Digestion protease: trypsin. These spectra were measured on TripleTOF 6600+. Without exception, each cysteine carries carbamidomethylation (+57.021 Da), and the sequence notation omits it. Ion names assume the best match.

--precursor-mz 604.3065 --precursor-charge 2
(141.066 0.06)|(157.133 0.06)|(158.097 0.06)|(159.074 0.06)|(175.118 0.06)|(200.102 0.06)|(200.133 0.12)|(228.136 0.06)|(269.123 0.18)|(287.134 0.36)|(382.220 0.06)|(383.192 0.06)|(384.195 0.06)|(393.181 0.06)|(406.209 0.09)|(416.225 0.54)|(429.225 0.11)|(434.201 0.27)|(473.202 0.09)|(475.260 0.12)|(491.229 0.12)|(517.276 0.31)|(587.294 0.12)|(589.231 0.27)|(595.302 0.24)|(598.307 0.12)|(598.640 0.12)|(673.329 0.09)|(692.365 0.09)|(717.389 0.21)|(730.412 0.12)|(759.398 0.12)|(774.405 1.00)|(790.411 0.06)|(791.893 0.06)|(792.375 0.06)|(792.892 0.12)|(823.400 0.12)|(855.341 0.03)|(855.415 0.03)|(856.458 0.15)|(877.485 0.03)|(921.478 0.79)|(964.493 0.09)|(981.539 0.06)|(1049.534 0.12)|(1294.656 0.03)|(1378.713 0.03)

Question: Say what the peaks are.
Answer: 175.118 (y1 +R) | 416.225 (y4 +PGS) | 517.276 (y5 +T) | 717.389 (y7 +LS) | 774.405 (y8 +G) | 921.478 (y9 +F) | 1049.534 (y10 +Q) | 159.074 (b2 +GT) | 287.134 (b3 +Q) | 434.201 (b4 +F) | 491.229 (b5 +G) | 792.375 (b8 +LST) | 141.066 (b2-18) | 269.123 (b3-18) | 673.329 (b7-18) | 406.209 (a4) | 595.302 (precursor-18^2+)

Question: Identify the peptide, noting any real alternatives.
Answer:
#1 GTQFGLSTPGSR, 0.99

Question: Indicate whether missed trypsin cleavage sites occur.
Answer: It has none.

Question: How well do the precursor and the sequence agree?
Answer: Computed m/z 604.3069, giving -0.7 ppm error.